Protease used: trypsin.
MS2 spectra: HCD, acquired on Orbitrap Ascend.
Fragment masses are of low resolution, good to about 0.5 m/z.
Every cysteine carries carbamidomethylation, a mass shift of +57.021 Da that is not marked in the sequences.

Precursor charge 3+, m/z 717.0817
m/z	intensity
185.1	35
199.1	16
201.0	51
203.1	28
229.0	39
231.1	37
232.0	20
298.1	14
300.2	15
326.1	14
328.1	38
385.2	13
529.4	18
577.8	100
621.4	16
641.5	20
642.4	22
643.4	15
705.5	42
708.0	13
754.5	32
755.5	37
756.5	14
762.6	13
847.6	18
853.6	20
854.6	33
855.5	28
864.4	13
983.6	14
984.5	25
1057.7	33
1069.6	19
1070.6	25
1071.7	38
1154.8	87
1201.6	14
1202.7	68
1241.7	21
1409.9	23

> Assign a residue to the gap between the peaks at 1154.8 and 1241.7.
The difference is 86.9, which corresponds to serine (S), residue mass 87.0.

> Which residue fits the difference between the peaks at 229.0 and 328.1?
The spacing of 99.1 matches valine (V), whose residue mass is 99.1.

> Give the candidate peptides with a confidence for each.
DIVINANPASPPLSLLVLHR(+10.01) (firm)

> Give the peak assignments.
185.1 (y1) | 201.0 (a2) | 229.0 (b2) | 300.2 (a3) | 328.1 (b3) | 529.4 (y9^2) | 577.8 (y10^2) | 621.4 (y11^2) | 705.5 (y13^2) | 762.6 (y14^2) | 847.6 (y7) | 1057.7 (y9) | 1154.8 (y10) | 1241.7 (y11) | 1409.9 (y13)

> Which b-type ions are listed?
b2 and b3.

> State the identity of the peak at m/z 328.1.
The ion b3 gives the peak at m/z 328.1; it corresponds to the first 3 residues (DIV), charge 1+.

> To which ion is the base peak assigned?
For m/z 577.8, the assignment is y10^2: the last 10 residues (PPLSLLVLHR), charge 2+.

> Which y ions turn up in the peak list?
y1, y7, y9, y10, y11, y13 and y14.